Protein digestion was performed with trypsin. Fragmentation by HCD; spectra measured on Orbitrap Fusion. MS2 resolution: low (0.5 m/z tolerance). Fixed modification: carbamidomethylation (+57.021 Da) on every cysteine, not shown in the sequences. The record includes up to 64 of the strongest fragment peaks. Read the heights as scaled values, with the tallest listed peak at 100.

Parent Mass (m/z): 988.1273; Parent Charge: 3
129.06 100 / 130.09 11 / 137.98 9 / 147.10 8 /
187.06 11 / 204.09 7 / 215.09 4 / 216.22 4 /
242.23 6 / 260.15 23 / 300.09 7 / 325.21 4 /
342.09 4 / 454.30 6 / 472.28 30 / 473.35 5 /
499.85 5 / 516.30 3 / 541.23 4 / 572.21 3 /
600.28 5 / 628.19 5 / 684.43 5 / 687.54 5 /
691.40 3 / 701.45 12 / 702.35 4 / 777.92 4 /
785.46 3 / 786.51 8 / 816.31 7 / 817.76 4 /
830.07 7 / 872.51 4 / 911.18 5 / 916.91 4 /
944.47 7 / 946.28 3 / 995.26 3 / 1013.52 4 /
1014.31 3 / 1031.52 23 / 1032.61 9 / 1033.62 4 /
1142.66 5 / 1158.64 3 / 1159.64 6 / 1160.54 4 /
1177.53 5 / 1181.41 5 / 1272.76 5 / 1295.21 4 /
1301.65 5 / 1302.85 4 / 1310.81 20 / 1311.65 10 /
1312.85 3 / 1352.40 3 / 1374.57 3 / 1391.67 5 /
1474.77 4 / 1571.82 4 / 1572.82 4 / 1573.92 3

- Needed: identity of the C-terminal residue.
  K = lysine.

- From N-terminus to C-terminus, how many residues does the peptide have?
  It has 27 residues.

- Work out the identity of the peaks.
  {"147.10": "y1+ +K", "260.15": "y2+ +L", "472.28": "y4+ +PD", "600.28": "y5+ +K", "701.45": "y6+ +T", "816.31": "y7+ +D", "944.47": "y8+ +Q", "1031.52": "y9+ +S", "516.30": "y9++", "1159.64": "y10+ +Q", "1272.76": "y11+ +L", "1474.77": "y13+ +SD", "1571.82": "y14+ +P", "786.51": "y14++", "830.07": "y15++ +S", "1310.81": "y24++", "215.09": "b2+ +DV", "785.46": "b7+", "872.51": "b8+ +S", "1391.67": "b13+", "129.06": "y1-H2O+", "242.23": "y2-H2O+", "454.30": "y4-H2O+", "1013.52": "y9-H2O+", "1301.65": "y24-H2O++", "325.21": "b3-H2O+", "187.06": "a2+", "473.35": "y4+ isotope", "702.35": "y6+ isotope", "1032.61": "y9+ isotope", "1160.54": "y10+ isotope", "1572.82": "y14+ isotope"}

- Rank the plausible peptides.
  DVKPEDTSCGSQSPSDLQSQDTKPDLK
Estimated confidence: 0.99
Also possible: none in contention

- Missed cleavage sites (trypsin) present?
  There are none.

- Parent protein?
  Membrane spanning 4-domains A14 (MS4A14, I3LD34), residues 714 to 740 (shared; other genes: 5).

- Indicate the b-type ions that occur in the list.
  b2, b7, b8 and b13.